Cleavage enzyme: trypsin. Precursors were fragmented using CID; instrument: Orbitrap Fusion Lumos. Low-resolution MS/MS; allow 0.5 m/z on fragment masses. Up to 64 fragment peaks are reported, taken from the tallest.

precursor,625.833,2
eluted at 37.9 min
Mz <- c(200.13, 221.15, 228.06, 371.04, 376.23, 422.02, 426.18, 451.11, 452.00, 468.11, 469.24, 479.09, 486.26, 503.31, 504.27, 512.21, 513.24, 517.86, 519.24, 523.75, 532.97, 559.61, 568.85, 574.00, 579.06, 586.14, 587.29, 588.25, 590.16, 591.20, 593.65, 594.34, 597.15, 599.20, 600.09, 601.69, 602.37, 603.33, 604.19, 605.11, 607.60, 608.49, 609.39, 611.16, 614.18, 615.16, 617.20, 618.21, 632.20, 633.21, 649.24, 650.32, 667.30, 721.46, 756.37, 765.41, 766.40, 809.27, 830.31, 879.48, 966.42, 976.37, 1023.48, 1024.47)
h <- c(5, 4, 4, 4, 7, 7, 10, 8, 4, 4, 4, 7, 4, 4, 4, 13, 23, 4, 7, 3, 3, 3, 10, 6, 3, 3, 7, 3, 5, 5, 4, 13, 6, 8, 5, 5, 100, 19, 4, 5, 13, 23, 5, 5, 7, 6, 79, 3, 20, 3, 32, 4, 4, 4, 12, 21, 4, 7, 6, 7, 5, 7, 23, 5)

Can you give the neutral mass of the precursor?
The value is 1249.651 Da, the product of (m/z − 1.00728) and 2.

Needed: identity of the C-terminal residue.
Lysine, i.e. K.

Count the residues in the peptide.
Length: 9 residues.

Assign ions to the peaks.
376.23 [y_1], 602.37 [y_3], 765.41 [y_4], 879.48 [y_5], 966.42 [y_6], 1023.48 [y_7], 512.21 [y_7 2+], 568.85 [y_8 2+], 228.06 [b_2], 486.26 [b_5], 649.24 [b_6], 468.11 [b_5-H2O], 469.24 [b_5-NH3], 632.20 [b_6-NH3], 200.13 [a_2], 617.20 [precursor-H2O 2+], 603.33 [y_3 13C], 633.21 [b_6-NH3 13C], 650.32 [b_6 13C], 766.40 [y_4 13C], 1024.47 [y_7 13C]

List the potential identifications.
NIGSNYPEK[+229.1629] - 0.99

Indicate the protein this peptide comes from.
E3 ubiquitin-protein ligase RBBP6 (RBBP6, Q7Z6E9), residues 893 to 901.